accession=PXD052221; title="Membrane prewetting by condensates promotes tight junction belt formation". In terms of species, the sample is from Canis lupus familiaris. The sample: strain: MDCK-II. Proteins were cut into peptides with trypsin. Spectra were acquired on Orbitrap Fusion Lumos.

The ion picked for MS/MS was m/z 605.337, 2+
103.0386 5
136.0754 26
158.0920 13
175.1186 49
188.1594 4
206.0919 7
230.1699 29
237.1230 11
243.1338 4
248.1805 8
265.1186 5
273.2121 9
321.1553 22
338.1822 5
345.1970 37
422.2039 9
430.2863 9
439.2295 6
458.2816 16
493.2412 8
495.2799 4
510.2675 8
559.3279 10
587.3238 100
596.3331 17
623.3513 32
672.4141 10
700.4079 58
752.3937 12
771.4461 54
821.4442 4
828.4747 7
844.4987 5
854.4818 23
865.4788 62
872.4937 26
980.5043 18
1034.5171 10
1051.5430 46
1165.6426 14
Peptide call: (+229.16)-DIEIATYR
Confidence: about even, 50%
Runners-up: (+229.16)-DLEIATYR [about even, 50%]
The I/L forms fit the peaks equally well.
Measured neutral mass: 1208.659 Da
Fragment assignments (best match):
- 175.1186: y1
- 338.1822: y2
- 439.2295: y3
- 510.2675: y4
- 623.3513: y5
- 752.3937: y6
- 865.4788: y7
- 345.1970: b1
- 458.2816: b2
- 587.3238: b3
- 700.4079: b4
- 771.4461: b5
- 872.4937: b6
- 158.0920: y1-NH3
- 321.1553: y2-NH3
- 422.2039: y3-NH3
- 493.2412: y4-NH3
- 854.4818: b6-H2O
- 430.2863: a2
- 559.3279: a3
- 672.4141: a4
- 844.4987: a6
- 596.3331: parent-H2O²⁺
- 237.1230: internal TY-CO
- 243.1338: internal IE
- 265.1186: internal TY
- 136.0754: imm Y
- 230.1699: cleaved tag